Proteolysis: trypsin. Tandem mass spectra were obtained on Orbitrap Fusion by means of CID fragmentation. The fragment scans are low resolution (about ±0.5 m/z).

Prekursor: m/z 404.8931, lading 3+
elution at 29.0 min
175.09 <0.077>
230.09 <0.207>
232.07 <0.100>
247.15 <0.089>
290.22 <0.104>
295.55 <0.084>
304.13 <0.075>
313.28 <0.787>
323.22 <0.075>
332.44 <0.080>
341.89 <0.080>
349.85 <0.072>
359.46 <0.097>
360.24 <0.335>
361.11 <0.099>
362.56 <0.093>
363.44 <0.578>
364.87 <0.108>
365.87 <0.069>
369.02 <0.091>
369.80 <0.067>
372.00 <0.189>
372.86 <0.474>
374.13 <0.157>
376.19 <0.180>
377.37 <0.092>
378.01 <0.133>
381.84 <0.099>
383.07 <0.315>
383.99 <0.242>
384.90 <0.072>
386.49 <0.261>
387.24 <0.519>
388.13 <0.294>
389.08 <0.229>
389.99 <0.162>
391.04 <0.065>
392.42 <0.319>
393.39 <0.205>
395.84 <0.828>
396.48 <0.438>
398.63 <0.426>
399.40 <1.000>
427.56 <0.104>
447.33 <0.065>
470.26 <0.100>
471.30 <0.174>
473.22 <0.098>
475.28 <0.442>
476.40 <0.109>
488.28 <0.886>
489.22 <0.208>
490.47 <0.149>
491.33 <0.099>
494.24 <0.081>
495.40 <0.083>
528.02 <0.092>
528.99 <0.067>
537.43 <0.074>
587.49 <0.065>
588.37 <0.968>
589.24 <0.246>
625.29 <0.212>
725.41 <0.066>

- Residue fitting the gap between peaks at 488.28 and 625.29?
  Taking the difference yields 137.01, in agreement with histidine (H), residue mass 137.06.

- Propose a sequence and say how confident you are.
  [TMT6plex]-SSAIHQQGR
Certainty: 99%
Runners-up: nothing close

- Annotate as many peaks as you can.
  588.37 b4, 488.28 y4, 313.28 y5^2, 363.44 b5^2, 475.28 b3, 360.24 y3, 589.24 b4+i, 625.29 y5, 489.22 y4+i, 476.40 b3+i, 232.07 y2, 361.11 y3+i, 175.09 y1, 725.41 b5, 447.33 a3

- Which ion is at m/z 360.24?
  Identity of m/z 360.24: y3 - the last 3 residues (QGR), charge 1+.

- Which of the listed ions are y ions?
  y1, y2, y3, y4 and y5.